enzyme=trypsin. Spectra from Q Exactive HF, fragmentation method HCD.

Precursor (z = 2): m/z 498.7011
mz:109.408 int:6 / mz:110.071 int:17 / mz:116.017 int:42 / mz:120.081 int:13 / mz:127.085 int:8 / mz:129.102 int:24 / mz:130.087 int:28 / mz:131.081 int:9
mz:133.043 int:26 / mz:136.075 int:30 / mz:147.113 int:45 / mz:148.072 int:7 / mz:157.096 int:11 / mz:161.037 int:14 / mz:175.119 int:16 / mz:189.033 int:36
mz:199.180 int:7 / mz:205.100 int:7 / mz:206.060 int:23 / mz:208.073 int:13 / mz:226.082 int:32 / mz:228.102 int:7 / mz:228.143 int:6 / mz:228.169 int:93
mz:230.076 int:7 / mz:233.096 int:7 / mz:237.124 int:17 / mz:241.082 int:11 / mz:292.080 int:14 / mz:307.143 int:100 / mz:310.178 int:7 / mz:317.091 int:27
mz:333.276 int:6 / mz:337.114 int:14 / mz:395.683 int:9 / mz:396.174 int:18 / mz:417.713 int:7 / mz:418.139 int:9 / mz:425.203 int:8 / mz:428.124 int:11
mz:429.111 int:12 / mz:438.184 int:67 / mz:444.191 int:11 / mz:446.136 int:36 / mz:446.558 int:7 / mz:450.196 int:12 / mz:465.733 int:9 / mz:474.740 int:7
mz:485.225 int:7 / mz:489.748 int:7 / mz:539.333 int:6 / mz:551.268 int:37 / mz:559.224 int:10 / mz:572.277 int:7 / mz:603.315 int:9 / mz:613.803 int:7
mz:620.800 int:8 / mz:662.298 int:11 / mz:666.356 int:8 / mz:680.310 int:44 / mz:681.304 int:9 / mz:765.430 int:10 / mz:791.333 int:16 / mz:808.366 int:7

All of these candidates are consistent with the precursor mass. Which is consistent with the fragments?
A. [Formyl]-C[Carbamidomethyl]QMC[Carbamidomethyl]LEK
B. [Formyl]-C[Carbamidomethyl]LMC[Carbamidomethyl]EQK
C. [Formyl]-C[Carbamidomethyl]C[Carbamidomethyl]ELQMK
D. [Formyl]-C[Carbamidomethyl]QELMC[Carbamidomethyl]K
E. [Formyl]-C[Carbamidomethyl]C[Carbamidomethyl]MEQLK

Pick D, [Formyl]-C[Carbamidomethyl]QELMC[Carbamidomethyl]K.

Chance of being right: 0.90
Peak identities: 129.102 is y1-H2O, 130.087 is y1-NH3, 133.043 is immonium C(cam), 147.113 is y1, 161.037 is a1, 189.033 is b1, 292.080 is internal-MC[Carbamidomethyl], 307.143 is y2, 317.091 is b2, 395.683 is y6-H2O++, 396.174 is y6-NH3++, 418.139 is a3, 428.124 is b3-H2O, 429.111 is b3-NH3, 438.184 is y3, 446.136 is b3, 551.268 is y4, 662.298 is y5-H2O, 680.310 is y5, 808.366 is y6